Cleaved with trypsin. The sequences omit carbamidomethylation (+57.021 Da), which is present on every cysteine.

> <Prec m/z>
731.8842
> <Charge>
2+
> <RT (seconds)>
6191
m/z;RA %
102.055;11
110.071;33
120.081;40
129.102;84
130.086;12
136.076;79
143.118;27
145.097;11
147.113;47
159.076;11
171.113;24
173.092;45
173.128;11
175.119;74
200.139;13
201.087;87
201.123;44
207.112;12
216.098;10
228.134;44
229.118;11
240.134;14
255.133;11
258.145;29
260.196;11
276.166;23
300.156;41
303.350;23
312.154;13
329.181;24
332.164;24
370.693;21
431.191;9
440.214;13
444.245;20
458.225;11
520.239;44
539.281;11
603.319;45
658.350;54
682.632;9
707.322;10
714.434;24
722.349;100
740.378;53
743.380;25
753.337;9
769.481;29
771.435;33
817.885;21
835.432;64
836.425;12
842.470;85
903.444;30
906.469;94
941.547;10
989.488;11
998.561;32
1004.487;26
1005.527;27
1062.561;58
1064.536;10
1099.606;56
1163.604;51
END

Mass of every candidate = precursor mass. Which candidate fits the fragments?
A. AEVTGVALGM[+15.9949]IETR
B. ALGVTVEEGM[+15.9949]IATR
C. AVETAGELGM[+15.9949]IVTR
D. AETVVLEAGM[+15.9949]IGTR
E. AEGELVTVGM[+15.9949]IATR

A = AEVTGVALGM[+15.9949]IETR. Matched b and y ions per candidate: 10 for A, 2 for B, 6 for C, 4 for D and 3 for E.

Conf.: 99%
Assignments: y1 at 175.119; y2 at 276.166; y6 at 722.349; y7 at 835.432; y8 at 906.469; y10 at 1062.561; y11 at 1163.604; b2 at 201.087; b3 at 300.156; b5 at 458.225; y6-CH4SO at 658.350; y7-CH4SO at 771.435; y8-CH4SO at 842.470; y10-CH4SO at 998.561; y11-CH4SO at 1099.606; b5-H2O at 440.214; b6-H2O at 539.281; a2 at 173.092; GVA internal at 228.134; VTG-H2O internal at 240.134; VTG internal at 258.145; TGVA internal at 329.181; immonium E at 102.055